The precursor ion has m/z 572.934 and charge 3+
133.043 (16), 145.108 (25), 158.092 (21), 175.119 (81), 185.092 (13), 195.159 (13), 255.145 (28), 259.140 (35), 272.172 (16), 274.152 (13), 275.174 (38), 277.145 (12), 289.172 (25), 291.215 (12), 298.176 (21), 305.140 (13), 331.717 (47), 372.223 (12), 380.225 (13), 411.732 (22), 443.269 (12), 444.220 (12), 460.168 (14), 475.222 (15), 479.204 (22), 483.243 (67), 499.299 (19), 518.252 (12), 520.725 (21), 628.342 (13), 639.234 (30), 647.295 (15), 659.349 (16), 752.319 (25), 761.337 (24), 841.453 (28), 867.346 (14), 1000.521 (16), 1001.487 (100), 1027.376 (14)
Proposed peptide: [iTRAQ4plex]-K[iTRAQ4plex]C[Carbamidomethyl]IC[Carbamidomethyl]DLC[Carbamidomethyl]SC[Carbamidomethyl]GR (confidence 0.99)
Molecular formula: C61[13C]6H117N21[15N]2O21S4
Monoisotopic mass: 1715.7819 Da
Intensity explained: 35%
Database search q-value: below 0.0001
Residues the ladder does not order: K1-C2, S8-G10
Ion assignments:
m/z 175.119: y1
m/z 479.204: y4
m/z 639.234: y5
m/z 752.319: y6
m/z 867.346: y7
m/z 1027.376: y8
m/z 289.172: b2^2
m/z 483.243: b5^2
m/z 158.092: y1-17
m/z 133.043: immonium C(cam)
m/z 145.108: whole tag

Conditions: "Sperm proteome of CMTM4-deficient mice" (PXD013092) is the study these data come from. The sample analysed here came from Mus musculus. Sample details: material: sperm; itraq mix: Cmtm4 knockout and wild type. The proteins underwent trypsin digestion. The instrument used was Q Exactive.